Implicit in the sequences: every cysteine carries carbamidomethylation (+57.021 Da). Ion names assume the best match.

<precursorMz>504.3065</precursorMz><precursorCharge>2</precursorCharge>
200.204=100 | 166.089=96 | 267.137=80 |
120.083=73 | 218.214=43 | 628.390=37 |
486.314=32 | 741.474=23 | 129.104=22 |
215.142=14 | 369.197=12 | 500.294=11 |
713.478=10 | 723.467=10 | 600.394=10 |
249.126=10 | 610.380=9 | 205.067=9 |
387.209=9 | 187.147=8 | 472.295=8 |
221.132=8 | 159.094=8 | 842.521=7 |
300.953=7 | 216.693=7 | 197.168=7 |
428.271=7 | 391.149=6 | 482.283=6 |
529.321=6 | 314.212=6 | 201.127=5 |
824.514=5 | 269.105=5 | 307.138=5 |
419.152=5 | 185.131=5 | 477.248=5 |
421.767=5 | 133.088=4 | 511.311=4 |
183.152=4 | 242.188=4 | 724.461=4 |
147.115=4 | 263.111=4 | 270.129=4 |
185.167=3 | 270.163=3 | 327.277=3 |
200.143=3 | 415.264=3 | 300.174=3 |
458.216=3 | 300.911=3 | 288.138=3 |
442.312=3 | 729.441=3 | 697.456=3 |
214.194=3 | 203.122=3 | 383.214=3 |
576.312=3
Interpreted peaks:
| m/z | ion |
|---|---|
| 166.089 | y_1 +F |
| 267.137 | y_2 +T |
| 242.188 | b_2 +KI |
| 428.271 | b_3 +W |
| 529.321 | b_4 +T |
| 628.390 | b_5 +V |
| 741.474 | b_6 +I |
| 842.521 | b_7 +T |
| 421.767 | b_7^2 |
| 249.126 | y_2-H2O |
| 511.311 | b_4-H2O |
| 610.380 | b_5-H2O |
| 723.467 | b_6-H2O |
| 824.514 | b_7-H2O |
| 214.194 | a_2 |
| 600.394 | a_5 |
| 713.478 | a_6 |
| 187.147 | int. IT-CO |
| 201.127 | int. TV |
| 215.142 | int. IT |
| 270.129 | int. WT-H2O |
| 288.138 | int. WT |
| 300.174 | int. IW |
| 314.212 | int. TVI |
| 369.197 | int. WTV-H2O |
| 387.209 | int. WTV |
| 500.294 | int. IWTV |
| 120.083 | Imm-F |
| 159.094 | Imm-W |
Likeliest peptide: KIWTVITF - weak, 50% or KIWTVLTF - weak, 50%
Observed mass: 1006.598 Da

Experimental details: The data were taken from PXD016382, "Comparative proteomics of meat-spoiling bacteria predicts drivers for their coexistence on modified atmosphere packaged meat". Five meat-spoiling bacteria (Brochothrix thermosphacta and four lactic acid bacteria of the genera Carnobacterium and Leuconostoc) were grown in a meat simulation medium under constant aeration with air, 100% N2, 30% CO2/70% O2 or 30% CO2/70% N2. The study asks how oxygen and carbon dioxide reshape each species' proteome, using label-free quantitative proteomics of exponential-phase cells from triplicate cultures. Conditions of this sample: material: bacterial cells; medium: meat simulation medium; time: exponential growth phase. Digestion enzyme: trypsin. Measured on Q Exactive HF-X (HCD).